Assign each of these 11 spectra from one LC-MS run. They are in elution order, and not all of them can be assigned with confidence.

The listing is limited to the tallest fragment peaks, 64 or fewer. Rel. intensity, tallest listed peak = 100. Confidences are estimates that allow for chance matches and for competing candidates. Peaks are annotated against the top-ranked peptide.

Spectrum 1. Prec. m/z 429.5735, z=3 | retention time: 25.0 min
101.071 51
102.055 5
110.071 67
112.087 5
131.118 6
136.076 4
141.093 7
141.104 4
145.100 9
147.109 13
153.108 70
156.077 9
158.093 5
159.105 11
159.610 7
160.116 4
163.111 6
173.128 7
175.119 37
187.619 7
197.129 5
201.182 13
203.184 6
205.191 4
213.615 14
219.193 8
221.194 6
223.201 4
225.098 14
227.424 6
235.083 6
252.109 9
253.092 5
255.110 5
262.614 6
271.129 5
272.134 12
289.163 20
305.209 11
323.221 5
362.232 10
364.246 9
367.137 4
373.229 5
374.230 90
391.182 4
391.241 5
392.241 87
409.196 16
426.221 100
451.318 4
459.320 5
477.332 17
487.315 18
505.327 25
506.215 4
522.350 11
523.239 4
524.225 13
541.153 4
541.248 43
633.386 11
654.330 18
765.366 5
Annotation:
y1+ 175.119
y2+ 289.163
y3+ 426.221
y3++ 213.615
y4+ 541.248
y4++ 271.129
y5+ 654.330
b1+ 392.241
b2+ 505.327
b3+ 633.386
y1-NH3+ 158.093
y2-NH3+ 272.134
y3-NH3+ 409.196
y4-H2O+ 523.239
y4-NH3+ 524.225
y4-NH3++ 262.614
y6-NH3+ 765.366
b2-H2O+ 487.315
a1+ 364.246
a2+ 477.332
int N[Deamidated]H-CO 225.098
int HN 252.109
int N[Deamidated]H 253.092
int N[Deamidated]HN 367.137
imm Q 101.071
imm H 110.071
imm R-NH3 112.087
Hits:
1. [iTRAQ8plex]-SLQLN[Deamidated]HNR, 99%
Mods: an iTRAQ 8-plex tag on the N-terminus and deamidation on N5
Molecular formula: C47[13C]7H91N18[15N]O17
Calculated mass: 1285.7046 Da
Bonds covered: 7 of 7
Source protein: Immunoglobulin superfamily containing leucine-rich repeat protein (ISLR, A0A8C2P6L3)

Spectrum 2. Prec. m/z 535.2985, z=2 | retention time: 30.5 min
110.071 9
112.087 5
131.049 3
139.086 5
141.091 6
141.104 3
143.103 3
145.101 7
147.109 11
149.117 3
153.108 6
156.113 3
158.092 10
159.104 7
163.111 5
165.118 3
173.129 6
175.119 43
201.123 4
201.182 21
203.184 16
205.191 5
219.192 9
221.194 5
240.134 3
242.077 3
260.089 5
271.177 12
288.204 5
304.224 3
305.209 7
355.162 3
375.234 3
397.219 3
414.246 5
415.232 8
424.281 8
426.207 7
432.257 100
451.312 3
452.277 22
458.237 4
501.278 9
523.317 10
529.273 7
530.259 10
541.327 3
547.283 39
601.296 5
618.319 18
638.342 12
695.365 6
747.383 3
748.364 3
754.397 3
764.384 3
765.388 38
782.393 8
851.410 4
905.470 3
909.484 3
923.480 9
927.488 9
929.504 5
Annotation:
y1+ 175.119
y2+ 288.204
y3+ 375.234
y4+ 432.257
y5+ 547.283
y6+ 618.319
b1+ 452.277
b2+ 523.317
b3+ 638.342
b4+ 695.365
b5+ 782.393
y1-NH3+ 158.092
y2-NH3+ 271.177
y4-H2O+ 414.246
y4-NH3+ 415.232
y5-H2O+ 529.273
y5-NH3+ 530.259
y6-NH3+ 601.296
b5-H2O+ 764.384
a1+ 424.281
a5+ 754.397
int SI-CO 173.129
int SI 201.123
int N[Deamidated]GS-H2O 242.077
int N[Deamidated]GS 260.089
imm R-NH3 112.087
intact tag 305.209
Hits:
1. [iTRAQ8plex]-FAN[Deamidated]GSIR, 99%
Mods: an iTRAQ 8-plex tag on the N-terminus and deamidation on N3
Molecular formula: C40[13C]7H76N13[15N]O14
Calculated mass: 1068.5871 Da
Bonds covered: 6 of 6

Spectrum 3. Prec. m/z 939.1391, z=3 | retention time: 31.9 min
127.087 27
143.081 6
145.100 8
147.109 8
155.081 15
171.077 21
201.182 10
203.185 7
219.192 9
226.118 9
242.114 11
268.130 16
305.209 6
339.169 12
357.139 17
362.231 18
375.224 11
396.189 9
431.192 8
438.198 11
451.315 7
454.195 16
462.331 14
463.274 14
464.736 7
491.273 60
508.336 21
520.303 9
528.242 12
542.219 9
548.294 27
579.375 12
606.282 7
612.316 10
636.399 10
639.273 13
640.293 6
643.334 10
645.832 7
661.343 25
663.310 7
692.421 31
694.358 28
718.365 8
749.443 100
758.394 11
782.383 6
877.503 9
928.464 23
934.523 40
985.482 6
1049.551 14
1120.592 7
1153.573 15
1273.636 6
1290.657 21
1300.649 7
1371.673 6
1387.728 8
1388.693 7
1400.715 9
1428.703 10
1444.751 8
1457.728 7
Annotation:
y1+ 451.315
y3+ 579.375
y4+ 692.421
y8+ 1120.592
y10+ 1290.657
y10++ 645.832
b1+ 362.231
b2+ 491.273
b4+ 661.343
b5+ 758.394
b7+ 928.464
b10+ 1153.573
b11+ 1300.649
y10-NH3+ 1273.636
y12-H2O+ 1400.715
b4-H2O+ 643.334
a2+ 463.274
int GPA 226.118
int GAP[Oxidation] 242.114
int P[Oxidation]GP 268.130
int GEP[Oxidation]G 357.139
int P[Oxidation]GPAG 396.189
int P[Oxidation]GPP[Oxidation]G 438.198
intact tag 305.209
Hits:
1. [iTRAQ8plex]-GEP[Oxidation]GPP[Oxidation]GPAGFPGAP[Oxidation]GQNGEP[Oxidation]GAK[iTRAQ8plex], 65%

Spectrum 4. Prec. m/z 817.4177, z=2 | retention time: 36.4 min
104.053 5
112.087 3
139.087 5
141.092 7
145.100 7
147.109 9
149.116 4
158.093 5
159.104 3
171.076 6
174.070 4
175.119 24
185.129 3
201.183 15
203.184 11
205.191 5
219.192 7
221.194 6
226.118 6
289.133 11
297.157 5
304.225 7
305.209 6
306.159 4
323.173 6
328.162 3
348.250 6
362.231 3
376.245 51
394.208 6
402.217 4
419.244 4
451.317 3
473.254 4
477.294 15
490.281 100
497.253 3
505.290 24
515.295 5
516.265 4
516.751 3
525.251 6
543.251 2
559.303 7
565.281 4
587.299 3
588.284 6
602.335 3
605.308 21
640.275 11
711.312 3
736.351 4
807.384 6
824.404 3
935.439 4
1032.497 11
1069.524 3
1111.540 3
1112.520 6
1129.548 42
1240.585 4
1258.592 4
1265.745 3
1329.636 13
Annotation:
y1+ 175.119
y2+ 306.159
y3+ 419.244
y4+ 490.281
y5+ 605.308
y6+ 736.351
y7+ 807.384
y8+ 935.439
y9+ 1032.497
y9++ 516.751
y10+ 1129.548
y10++ 565.281
y11+ 1258.592
b1+ 376.245
b2+ 505.290
y1-NH3+ 158.093
y2-NH3+ 289.133
y3-NH3+ 402.217
y4-NH3+ 473.254
y5-NH3+ 588.284
y10-NH3+ 1112.520
y11-H2O+ 1240.585
a2+ 477.294
int AL 185.129
int PQ 226.118
int PQA 297.157
int PPQ 323.173
int PPQA 394.208
int PPQAM 525.251
int PPQAMN[Deamidated] 640.275
imm M 104.053
imm R-NH3 112.087
Hits:
1. [iTRAQ8plex]-AEPPQAMN[Deamidated]ALMR, 99%
Mods: an iTRAQ 8-plex tag on the N-terminus and deamidation on N8
Molecular formula: C62[13C]7H116N19[15N]O21S2
Calculated mass: 1632.8271 Da
Bonds covered: 11 of 11

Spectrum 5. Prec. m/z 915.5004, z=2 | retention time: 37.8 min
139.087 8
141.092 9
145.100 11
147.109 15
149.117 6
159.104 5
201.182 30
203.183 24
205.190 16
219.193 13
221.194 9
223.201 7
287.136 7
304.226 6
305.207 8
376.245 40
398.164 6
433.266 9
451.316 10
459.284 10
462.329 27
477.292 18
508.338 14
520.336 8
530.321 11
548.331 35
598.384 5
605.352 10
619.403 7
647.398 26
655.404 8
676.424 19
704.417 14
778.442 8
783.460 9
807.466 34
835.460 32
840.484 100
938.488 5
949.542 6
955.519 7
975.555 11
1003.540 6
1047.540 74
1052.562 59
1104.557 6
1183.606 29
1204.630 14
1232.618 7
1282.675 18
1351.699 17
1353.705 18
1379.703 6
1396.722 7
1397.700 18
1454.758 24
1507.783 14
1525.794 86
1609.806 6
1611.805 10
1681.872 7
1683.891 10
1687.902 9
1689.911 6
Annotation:
y1+ 451.316
y2+ 598.384
y4+ 783.460
y5+ 955.519
y6+ 1052.562
y7+ 1183.606
y8+ 1282.675
y9+ 1353.705
y10+ 1454.758
b1+ 376.245
b2+ 477.292
b3+ 548.331
b4+ 647.398
b5+ 778.442
b7+ 1047.540
b8+ 1104.557
b9+ 1232.618
b10+ 1379.703
y5-NH3+ 938.488
b2-H2O+ 459.284
b3-H2O+ 530.321
a3+ 520.336
a4+ 619.403
a9+ 1204.630
a10+ 1351.699
Hits:
1. [iTRAQ8plex]-ATAVMPD[Carbamidomethyl]GQFK[iTRAQ8plex], 70%

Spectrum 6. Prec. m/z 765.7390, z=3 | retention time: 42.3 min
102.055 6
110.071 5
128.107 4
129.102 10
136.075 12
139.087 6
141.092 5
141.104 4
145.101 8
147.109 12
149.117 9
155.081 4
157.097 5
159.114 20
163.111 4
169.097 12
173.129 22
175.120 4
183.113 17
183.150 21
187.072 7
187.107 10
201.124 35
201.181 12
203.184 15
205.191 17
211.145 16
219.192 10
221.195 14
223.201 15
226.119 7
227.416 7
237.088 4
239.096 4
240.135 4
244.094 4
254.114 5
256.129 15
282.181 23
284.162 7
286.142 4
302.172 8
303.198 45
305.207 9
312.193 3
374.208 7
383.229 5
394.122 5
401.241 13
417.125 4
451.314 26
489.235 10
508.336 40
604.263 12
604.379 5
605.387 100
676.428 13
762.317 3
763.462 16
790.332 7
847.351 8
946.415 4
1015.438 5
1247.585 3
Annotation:
y1+ 451.314
y2+ 508.336
y3+ 605.387
y3++ 303.198
y4+ 676.428
y5+ 763.462
b2+ 201.124
b4+ 401.241
b12+ 1247.585
b2-H2O+ 183.113
b3-H2O+ 282.181
b4-H2O+ 383.229
a2+ 173.129
int GV-CO 129.102
int PG 155.081
int GV 157.097
int VS-CO 159.114
int AP 169.097
int PI-CO 183.150
int GE 187.072
int VS 187.107
int PI 211.145
int APG 226.119
int GEG 244.094
int SAP 256.129
int TVT-H2O 284.162
int TVT 302.172
int TPI 312.193
int PIY 374.208
int YDD 394.122
int DDGE 417.125
int PIYD 489.235
int PIYDD 604.263
imm E 102.055
imm Y 136.075
Hits:
1. VTVTPIYDDGEGVSVSAPGK[iTRAQ8plex], 90%
Mods: an iTRAQ 8-plex tag on K20
Molecular formula: C94[13C]7H163N24[15N]O35
Calculated mass: 2294.1949 Da
Bonds covered: 8 of 19

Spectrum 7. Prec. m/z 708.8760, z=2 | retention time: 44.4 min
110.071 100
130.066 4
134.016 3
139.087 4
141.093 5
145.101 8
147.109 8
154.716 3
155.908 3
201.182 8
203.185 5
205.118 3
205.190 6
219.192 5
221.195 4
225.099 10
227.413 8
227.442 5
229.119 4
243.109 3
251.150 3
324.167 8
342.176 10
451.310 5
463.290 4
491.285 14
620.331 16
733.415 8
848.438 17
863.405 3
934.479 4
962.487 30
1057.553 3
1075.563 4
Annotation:
y2+ 205.118
y3+ 342.176
b1+ 491.285
b2+ 620.331
b3+ 733.415
b4+ 848.438
b5+ 962.487
b6+ 1075.563
y3-H2O+ 324.167
b6-H2O+ 1057.553
a1+ 463.290
int HS 225.099
int IN[Deamidated] 229.119
int IH 251.150
imm H 110.071
Hits:
1. [iTRAQ8plex]-WEIN[Deamidated]NIHSV, 95%
Mods: an iTRAQ 8-plex tag on the N-terminus and deamidation on N4
Molecular formula: C57[13C]7H97N16[15N]O19
Calculated mass: 1415.7352 Da
Bonds covered: 7 of 8
Source protein: Polypeptide N-acetylgalactosaminyltransferase (GALNT7, A0A452E387)

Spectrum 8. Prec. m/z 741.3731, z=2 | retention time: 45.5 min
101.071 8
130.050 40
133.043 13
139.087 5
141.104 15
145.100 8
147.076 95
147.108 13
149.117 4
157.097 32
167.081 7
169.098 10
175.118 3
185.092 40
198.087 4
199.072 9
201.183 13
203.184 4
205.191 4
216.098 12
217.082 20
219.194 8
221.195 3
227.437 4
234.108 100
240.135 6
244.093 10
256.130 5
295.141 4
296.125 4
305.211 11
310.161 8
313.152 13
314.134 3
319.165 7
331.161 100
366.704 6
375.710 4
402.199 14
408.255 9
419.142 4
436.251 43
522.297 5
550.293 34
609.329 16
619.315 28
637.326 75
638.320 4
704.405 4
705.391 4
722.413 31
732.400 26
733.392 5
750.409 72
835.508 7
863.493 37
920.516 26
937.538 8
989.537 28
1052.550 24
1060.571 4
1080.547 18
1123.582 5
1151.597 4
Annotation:
y1+ 147.076
y2+ 234.108
y3+ 331.161
y4+ 402.199
b1+ 436.251
b2+ 550.293
b3+ 637.326
b4+ 750.409
b5+ 863.493
b6+ 920.516
b7+ 1080.547
b8+ 1151.597
y1-NH3+ 130.050
y2-H2O+ 216.098
y2-NH3+ 217.082
y3-H2O+ 313.152
y3-NH3+ 314.134
b3-H2O+ 619.315
b4-H2O+ 732.400
b4-NH3+ 733.392
a1+ 408.255
a2+ 522.297
a3+ 609.329
a4+ 722.413
a7+ 1052.550
a8+ 1123.582
int AP-CO 141.104
int PS-CO 157.097
int PS-H2O 167.081
int AP 169.098
int PS 185.092
int APS 256.130
imm Q 101.071
imm C(cam) 133.043
intact tag 305.211
Hits:
1. [iTRAQ8plex]-MNSLLGC[Carbamidomethyl]APSQ, 99%
Mods: an iTRAQ 8-plex tag on the N-terminus and carbamidomethylation on C7
Molecular formula: C54[13C]7H104N17[15N]O20S2
Calculated mass: 1480.7321 Da
Bonds covered: 10 of 10

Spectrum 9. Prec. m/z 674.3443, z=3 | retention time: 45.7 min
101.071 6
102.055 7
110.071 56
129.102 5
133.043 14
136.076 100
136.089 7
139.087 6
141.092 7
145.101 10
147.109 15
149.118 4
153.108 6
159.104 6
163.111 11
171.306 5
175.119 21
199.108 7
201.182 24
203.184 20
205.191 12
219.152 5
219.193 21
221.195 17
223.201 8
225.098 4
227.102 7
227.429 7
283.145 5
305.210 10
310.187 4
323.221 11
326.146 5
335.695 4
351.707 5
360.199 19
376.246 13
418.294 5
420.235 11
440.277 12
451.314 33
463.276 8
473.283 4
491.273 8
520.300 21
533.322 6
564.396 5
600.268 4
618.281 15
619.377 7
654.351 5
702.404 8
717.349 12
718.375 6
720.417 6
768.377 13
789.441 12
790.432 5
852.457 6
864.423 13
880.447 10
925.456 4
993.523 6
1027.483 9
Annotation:
y1+ 175.119
y3+ 360.199
y5+ 618.281
y6+ 717.349
y7+ 864.423
y8+ 1027.483
b1+ 376.246
b2+ 463.276
b3+ 520.300
b4+ 619.377
b5+ 720.417
b6+ 880.447
b7+ 993.523
y5-H2O+ 600.268
b5-H2O+ 702.404
a6+ 852.457
imm Q 101.071
imm E 102.055
imm C(cam) 133.043
imm Y 136.076
intact tag 305.210
Hits:
1. [iTRAQ8plex]-ASGVTC[Carbamidomethyl]LYFVEEGQR via the M+1 peak, 99%
Mods: an iTRAQ 8-plex tag on the N-terminus and carbamidomethylation on C6
Molecular formula: C81[13C]7H138N23[15N]O28S
Calculated mass: 2019.0038 Da
Bonds covered: 12 of 14

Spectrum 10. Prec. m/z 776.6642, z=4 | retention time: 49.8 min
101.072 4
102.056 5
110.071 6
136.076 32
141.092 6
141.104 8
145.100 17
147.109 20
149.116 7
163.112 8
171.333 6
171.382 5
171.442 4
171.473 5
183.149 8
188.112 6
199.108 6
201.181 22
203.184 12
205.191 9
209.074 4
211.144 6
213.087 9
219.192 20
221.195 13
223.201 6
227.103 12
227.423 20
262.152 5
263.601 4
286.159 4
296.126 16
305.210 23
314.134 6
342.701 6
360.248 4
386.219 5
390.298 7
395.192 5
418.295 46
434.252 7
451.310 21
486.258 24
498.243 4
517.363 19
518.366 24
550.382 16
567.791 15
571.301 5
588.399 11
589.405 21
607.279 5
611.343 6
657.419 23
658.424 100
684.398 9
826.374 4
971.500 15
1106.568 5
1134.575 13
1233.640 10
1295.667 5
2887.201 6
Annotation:
y1+ 451.310
y2+ 550.382
b2++ 286.159
b3+ 684.398
b3++ 342.701
b4++ 386.219
b6+ 971.500
b6++ 486.258
b7+ 1134.575
b7++ 567.791
b8+ 1233.640
int PES-H2O 296.126
int PES 314.134
imm Q 101.072
imm E 102.056
imm H 110.071
imm Y 136.076
intact tag 305.210
Hits:
1. [iTRAQ8plex]-HELSAEYVPDPESVFYTGQVVK[iTRAQ8plex] via the M+1 peak, 90%
Mods: an iTRAQ 8-plex tag on the N-terminus and an iTRAQ 8-plex tag on K22
Molecular formula: C128[13C]14H216N32[15N]2O43
Calculated mass: 3101.6171 Da
Bonds covered: 8 of 21
Source protein: Protein RRP5 homolog (PDCD11, A0A8C2R1B4)

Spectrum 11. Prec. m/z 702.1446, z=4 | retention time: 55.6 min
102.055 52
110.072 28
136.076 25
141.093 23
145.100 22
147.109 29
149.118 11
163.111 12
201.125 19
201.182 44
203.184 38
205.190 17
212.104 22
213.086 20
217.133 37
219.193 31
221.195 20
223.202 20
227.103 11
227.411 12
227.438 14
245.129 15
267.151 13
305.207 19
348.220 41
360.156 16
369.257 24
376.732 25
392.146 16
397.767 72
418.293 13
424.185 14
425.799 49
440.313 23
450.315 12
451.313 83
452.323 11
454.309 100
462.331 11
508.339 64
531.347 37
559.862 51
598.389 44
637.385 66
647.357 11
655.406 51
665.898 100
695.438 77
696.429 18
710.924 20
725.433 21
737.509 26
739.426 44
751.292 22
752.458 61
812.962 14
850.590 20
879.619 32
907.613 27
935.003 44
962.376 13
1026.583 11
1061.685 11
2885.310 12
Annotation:
y1+ 451.313
y2+ 598.389
y3+ 695.438
y3++ 348.220
b1+ 737.509
b1++ 369.257
b2+ 850.590
b2++ 425.799
b4+ 1061.685
b4++ 531.347
b6++ 665.898
b7++ 739.426
b8++ 812.962
b10++ 935.003
int FFE 424.185
imm E 102.055
Hits:
1. [iTRAQ8plex]-K[iTRAQ8plex]IPNPD[Carbamidomethyl]FFEDLEPFK[iTRAQ8plex], 65%

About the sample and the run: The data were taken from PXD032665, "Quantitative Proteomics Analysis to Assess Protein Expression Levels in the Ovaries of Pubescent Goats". The sample comes from Capra hircus. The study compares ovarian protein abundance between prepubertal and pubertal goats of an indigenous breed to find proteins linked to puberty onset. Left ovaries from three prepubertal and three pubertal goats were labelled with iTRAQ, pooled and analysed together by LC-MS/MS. Conditions of this sample: strain: Anhui white goat; material: ovary; itraq mix: prepubertal and pubertal ovaries. Protease: trypsin. For these measurements the instrument was Q Exactive HF.